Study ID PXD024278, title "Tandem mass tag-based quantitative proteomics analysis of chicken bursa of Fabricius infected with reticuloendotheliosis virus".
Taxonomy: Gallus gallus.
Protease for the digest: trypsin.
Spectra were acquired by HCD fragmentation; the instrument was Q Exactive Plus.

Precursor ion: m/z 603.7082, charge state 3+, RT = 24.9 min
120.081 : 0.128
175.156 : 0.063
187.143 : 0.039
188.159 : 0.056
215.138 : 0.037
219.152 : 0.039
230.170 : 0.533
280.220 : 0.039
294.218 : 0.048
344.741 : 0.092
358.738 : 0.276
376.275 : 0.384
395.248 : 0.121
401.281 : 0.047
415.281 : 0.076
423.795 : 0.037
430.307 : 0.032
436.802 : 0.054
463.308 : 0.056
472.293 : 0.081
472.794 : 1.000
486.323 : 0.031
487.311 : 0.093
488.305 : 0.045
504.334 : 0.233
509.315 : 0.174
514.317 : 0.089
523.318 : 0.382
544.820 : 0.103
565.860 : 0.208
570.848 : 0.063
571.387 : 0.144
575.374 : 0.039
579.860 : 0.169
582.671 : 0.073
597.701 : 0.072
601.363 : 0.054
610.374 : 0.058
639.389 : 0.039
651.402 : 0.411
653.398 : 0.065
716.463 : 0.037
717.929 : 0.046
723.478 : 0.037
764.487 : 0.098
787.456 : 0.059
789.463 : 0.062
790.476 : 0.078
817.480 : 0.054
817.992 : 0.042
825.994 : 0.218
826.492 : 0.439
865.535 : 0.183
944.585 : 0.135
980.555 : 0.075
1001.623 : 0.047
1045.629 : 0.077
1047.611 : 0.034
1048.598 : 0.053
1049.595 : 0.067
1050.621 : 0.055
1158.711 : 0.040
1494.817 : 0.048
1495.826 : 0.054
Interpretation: [+229.1629]-K[+229.1629]EIDTIFQK[+229.1629]
ID confidence: almost certain, 99%
Molecular formula: C75[13C]12H144N15[15N]3O22
Calculated monoisotopic mass: 1808.1016 Da
Matched intensity: 60%
From protein: Phosphoinositide phospholipase C (PLCD1, A0A8V1A5Y9)
Protein positions: 278-286
Order taken from the database: none
Annotated peaks:
b4++: 472.794
tag ion: 230.170
y3: 651.402
y1: 376.275
b5++: 523.318
b2++: 358.738
y2: 504.334
y5: 865.535
b6++: 579.860
b4: 944.585
Imm-F: 120.081
y4: 764.487
y2-NH3: 487.311
b5-H2O++: 514.317
b5: 1045.629
b3++: 415.281
y6: 980.555
precursor-H2O+++: 597.701
b7++: 653.398
b1++: 294.218
b6: 1158.711
int TI-CO: 187.143
int TI: 215.138
b2: 716.463
y2-H2O: 486.323